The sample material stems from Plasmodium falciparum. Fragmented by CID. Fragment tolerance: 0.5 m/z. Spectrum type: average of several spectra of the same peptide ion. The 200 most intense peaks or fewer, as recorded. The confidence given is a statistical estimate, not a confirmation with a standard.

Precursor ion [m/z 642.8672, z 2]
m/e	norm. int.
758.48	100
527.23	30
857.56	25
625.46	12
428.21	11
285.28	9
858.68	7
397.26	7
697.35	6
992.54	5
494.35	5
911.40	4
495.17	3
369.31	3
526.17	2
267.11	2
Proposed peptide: LENAVIGNVVTR (prob. 90%)
Chemical formula: C55H97N17O18
Explained intensity: 82%
Fragment ions: 428.21 (b4) | 527.23 (b5) | 697.35 (b7) | 758.48 (y7) | 857.56 (y8) | 858.68 (y8 isotope) | 911.40 (y9-NH3) | 992.54 (b10-NH3)